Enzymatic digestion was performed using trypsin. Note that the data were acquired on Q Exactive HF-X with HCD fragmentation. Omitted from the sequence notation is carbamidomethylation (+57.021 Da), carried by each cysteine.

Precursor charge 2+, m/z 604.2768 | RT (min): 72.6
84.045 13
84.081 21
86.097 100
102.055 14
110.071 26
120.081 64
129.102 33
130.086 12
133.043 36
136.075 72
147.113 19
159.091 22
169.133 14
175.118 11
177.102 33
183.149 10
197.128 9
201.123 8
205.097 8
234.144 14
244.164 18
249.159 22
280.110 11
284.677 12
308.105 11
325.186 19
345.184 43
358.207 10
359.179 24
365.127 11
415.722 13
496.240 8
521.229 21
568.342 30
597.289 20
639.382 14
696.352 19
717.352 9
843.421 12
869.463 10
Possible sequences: {"GFCFVTFDSK": 0.99}
Modified residues: only the fixed ones
Calculated mass: 1206.5379 Da
Precursor mass error: +0.9 ppm
Backbone bonds with an ion: 7 of 9
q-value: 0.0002
Precursor neutral mass: 1206.539 Da
Explained peaks: imm(F) (120.08), imm(C(cam)) (133.04), y1-H2O (129.10), a2 (177.10), imm(K-NH3) (84.08), y5 (597.29), y1 (147.11), y6 (696.35), y2 (234.14), y1-NH3 (130.09), y7 (843.42), b3 (365.13), y4 (496.24), b2 (205.10)